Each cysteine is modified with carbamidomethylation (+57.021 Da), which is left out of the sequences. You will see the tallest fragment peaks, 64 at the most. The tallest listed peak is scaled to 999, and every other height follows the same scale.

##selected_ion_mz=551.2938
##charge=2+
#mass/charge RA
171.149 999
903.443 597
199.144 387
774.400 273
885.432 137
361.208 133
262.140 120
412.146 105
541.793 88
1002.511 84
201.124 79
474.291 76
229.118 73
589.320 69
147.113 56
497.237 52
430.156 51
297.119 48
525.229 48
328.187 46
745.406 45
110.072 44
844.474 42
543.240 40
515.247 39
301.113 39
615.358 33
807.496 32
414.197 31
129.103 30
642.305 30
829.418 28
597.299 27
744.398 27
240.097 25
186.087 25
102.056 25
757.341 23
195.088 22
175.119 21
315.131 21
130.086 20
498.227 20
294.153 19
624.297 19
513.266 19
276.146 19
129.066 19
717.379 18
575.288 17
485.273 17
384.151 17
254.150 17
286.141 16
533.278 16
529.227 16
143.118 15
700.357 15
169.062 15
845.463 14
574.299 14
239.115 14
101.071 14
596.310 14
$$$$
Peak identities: y1 +K = 147.113 | y2 +D = 262.140 | y3 +V = 361.208 | y4 +I = 474.291 | y5 +D = 589.320 | y6 +Q = 717.379 | y7 +G = 774.400 | y8 +E = 903.443 | y9 +V = 1002.511 | b2 +VV = 199.144 | b3 +E = 328.187 | b5 +GQ = 513.266 | y1-18 = 129.103 | y1-17 = 130.086 | y6-17 = 700.357 | y8-18 = 885.432 | a2 = 171.149 | a5 = 485.273 | internal GQ = 186.087 | internal VE-28 = 201.124 | internal VE = 229.118 | internal VEG = 286.141 | internal EGQ-18 = 297.119 | internal GQD = 301.113 | internal EGQ = 315.131 | internal VEGQ = 414.197 | internal EGQD = 430.156 | immonium Q = 101.071 | immonium E = 102.056
Peptide call: VVEGQDIVDK - 99%
Modified residues: none | Bond coverage: 9 of 9 | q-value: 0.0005 | Protein match: Peptidyl-prolyl cis-trans isomerase (C7S16_1276, A0AAW9CYJ9) | Protein positions: 126-135 | Organism: Burkholderia thailandensis | Order taken from the database: none

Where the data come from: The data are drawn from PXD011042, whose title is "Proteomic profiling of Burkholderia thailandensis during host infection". Species in the dataset: Homo sapiens and Burkholderia thailandensis. The study applies BONCAT labelling (azidonorleucine incorporated through an engineered methionyl-tRNA synthetase, then biotin click chemistry and streptavidin enrichment) to Burkholderia thailandensis. It profiles the bacterial proteome during infection of A549 human lung epithelial cells and compares it with bacterial monoculture in LB. Input lysates and enriched eluates were analysed, with three biological replicates per condition for the quantitative comparison. Recorded for this sample: extract: total lysate (input); fraction: gel band 9. Proteolysis was carried out with trypsin. Spectra from Q Exactive.